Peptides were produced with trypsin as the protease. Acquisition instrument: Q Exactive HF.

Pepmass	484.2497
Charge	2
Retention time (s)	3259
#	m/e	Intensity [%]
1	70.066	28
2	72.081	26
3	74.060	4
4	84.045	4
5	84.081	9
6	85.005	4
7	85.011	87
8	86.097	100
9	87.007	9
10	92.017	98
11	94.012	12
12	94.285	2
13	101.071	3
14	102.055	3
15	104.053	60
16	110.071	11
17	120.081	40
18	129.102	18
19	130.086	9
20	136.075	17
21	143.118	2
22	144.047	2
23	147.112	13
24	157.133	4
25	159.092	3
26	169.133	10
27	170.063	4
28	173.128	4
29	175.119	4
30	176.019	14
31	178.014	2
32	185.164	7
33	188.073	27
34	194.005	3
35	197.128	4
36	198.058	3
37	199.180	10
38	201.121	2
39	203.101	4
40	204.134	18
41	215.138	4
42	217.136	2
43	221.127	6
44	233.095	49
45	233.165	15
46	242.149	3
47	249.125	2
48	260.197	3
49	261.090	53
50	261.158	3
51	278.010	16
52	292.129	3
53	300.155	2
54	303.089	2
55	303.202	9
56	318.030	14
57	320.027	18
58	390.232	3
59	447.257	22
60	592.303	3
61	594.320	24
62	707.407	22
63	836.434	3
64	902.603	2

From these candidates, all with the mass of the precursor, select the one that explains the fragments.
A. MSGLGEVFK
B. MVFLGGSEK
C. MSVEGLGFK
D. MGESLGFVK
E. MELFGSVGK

MELFGSVGK, listed as E.

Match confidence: 99%
Fragment ions: 72.081 imm. V, 84.045 imm. E-H2O, 84.081 imm. K-NH3, 86.097 imm. L/I, 102.055 imm. E, 104.053 imm. M, 120.081 imm. F, 129.102 y1-H2O, 130.086 y1-NH3, 147.112 y1, 204.134 y2, 233.095 a2, 233.165 internal LF-CO, 261.090 b2, 261.158 internal LF, 292.129 internal FGS, 303.202 y3, 390.232 y4, 447.257 y5, 594.320 y6, 707.407 y7